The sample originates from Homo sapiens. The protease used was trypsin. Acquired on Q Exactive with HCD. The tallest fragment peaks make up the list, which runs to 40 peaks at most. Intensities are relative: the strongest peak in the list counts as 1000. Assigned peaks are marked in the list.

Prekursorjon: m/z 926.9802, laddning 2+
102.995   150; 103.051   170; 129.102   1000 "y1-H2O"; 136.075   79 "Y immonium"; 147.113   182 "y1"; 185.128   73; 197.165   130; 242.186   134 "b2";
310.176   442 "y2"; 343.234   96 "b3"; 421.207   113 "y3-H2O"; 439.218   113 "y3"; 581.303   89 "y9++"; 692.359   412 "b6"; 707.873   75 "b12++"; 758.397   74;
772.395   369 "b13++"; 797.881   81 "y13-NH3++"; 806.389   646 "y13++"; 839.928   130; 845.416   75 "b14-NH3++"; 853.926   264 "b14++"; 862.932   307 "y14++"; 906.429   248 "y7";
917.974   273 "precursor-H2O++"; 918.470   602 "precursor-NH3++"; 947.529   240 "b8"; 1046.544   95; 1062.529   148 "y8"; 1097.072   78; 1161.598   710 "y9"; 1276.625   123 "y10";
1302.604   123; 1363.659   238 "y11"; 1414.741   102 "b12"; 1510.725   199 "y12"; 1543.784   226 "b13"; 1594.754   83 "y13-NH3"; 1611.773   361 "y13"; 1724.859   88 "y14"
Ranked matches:
1. KITFSDVRPNQQEYK, probability 99%
Modifications: none
Molecular formula: C82H129N23O26
Bond coverage: 11 of 14
Taxon: Homo sapiens
Precursor neutral mass: 1851.946 Da
Order not shown by the fragments: P9-Q12